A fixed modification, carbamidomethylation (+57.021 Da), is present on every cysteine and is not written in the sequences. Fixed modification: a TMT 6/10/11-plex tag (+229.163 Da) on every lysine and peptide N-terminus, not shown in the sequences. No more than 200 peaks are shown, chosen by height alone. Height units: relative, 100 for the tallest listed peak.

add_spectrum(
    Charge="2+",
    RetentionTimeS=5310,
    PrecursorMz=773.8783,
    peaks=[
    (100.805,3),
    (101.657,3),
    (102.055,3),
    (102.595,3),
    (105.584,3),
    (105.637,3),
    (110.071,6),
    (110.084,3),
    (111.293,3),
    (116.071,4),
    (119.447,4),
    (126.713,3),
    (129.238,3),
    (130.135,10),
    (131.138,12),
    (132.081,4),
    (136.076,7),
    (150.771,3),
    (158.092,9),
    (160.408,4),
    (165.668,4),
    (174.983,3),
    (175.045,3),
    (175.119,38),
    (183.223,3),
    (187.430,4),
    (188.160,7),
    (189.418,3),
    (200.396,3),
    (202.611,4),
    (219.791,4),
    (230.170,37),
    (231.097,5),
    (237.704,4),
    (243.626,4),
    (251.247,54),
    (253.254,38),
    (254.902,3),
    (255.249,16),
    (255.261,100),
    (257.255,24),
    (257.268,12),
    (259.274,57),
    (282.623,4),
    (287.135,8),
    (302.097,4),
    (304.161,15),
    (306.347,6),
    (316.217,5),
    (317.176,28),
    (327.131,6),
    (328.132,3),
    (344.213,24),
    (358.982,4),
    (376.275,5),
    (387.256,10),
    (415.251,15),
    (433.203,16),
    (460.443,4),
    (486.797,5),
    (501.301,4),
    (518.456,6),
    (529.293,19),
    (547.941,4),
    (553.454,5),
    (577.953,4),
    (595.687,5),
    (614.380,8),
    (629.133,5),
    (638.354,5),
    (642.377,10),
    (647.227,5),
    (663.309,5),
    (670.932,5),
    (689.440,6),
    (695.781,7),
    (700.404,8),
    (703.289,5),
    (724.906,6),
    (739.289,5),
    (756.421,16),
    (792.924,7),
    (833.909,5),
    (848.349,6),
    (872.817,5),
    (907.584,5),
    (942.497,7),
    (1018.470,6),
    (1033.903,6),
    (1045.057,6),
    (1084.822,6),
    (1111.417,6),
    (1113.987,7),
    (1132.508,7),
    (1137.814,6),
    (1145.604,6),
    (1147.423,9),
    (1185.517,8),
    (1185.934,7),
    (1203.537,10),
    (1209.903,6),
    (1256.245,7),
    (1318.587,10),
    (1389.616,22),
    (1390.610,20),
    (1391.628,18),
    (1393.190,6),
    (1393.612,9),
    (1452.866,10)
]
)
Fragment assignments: 102.055: imm E, 130.135: reporter ion, 131.138: reporter ion, 158.092: y1-NH3, 175.119: y1, 230.170: tag ion, 287.135: y2-NH3, 302.097: internal GDE, 304.161: y2, 316.217: a1, 344.213: b1, 387.256: a2, 415.251: b2, 433.203: y3, 501.301: a3, 529.293: b3, 614.380: a4, 642.377: b4, 756.421: b6, 848.349: y7, 942.497: b7, 1132.508: y10, 1185.517: y11-H2O, 1203.537: y11
Best candidate: NANLGGWGDEER
Certainty: more likely than not
Alternatives: NANIGGWGDEER (less likely)
The sequence fits with Ile and with Leu.
Precursor neutral mass: 1545.742 Da

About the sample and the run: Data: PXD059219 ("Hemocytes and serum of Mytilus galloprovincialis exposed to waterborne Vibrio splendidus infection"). Species sampled: Mytilus galloprovincialis. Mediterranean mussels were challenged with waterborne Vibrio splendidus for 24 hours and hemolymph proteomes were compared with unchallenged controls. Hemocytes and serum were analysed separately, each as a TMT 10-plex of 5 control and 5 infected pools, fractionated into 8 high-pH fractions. Hemolymph pools centrifuged into hemocytes and serum; urea/thiourea/CHAPS lysis, acetone precipitation, TCEP/IAA, trypsin digestion; TMT-10plex labelling (5 control, 5 infected), high-pH reversed-phase fractionation into 8 fractions; nanoLC-MS/MS on LTQ-Orbitrap Elite. Conditions of this sample: run type: fraction series; material: hemocytes; tmt mix: 5 control and 5 Vibrio splendidus infected pools; fraction: high pH fraction 3. Digest: trypsin. Instrument | LTQ Orbitrap Elite.